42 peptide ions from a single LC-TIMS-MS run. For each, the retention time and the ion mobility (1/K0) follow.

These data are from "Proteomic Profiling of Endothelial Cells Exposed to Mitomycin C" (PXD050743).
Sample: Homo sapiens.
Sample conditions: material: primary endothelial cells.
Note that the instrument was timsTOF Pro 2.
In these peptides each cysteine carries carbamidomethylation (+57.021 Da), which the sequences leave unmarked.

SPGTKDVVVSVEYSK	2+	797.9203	19.2	1.072
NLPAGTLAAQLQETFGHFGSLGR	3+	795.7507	62.4	1.084
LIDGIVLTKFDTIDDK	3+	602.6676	49.9	0.836
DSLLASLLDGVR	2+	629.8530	61.3	0.950
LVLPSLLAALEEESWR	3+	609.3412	63.3	0.929
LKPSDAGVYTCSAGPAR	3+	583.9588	15.7	0.834
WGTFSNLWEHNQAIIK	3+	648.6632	48.3	0.871
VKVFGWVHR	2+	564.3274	22.8	0.915
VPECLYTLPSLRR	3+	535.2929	37.0	0.847
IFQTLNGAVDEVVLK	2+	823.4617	50.0	1.091
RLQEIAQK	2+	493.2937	7.7	0.880
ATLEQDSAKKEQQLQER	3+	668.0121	10.0	0.922
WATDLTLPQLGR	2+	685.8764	49.6	0.974
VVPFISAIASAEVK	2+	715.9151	55.8	1.086
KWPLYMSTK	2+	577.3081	26.2	0.920
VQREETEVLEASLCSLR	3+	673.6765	40.1	0.947
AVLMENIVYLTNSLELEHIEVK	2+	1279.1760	61.4	1.441
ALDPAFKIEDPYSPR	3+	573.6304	37.3	0.863
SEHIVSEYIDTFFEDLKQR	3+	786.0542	59.2	1.019
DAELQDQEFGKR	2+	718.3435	13.7	0.988
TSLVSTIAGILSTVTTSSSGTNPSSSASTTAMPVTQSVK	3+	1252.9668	63.5	1.258
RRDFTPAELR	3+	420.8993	13.6	0.759
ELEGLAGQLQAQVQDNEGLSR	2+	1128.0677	44.9	1.232
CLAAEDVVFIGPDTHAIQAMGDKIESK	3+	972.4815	51.1	1.201
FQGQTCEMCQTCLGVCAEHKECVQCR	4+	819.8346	19.9	1.000
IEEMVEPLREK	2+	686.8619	20.9	0.980
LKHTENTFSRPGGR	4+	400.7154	6.9	0.796
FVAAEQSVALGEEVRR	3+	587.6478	26.2	0.915
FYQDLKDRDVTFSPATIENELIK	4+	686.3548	51.8	0.964
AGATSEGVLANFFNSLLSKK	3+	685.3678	61.5	0.936
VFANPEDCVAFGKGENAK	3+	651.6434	25.5	0.950
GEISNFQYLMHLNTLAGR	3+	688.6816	52.6	0.944
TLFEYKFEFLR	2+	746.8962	51.6	1.089
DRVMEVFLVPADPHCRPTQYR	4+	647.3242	36.4	0.888
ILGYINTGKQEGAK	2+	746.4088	17.7	1.038
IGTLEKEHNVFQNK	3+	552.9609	14.9	0.798
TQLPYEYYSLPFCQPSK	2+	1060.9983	51.3	1.211
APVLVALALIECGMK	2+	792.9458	62.8	1.128
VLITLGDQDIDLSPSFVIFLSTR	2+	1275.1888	63.5	1.363
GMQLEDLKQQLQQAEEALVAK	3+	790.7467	58.8	1.044
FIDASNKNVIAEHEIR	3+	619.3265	21.2	0.942
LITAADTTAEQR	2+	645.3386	13.4	0.974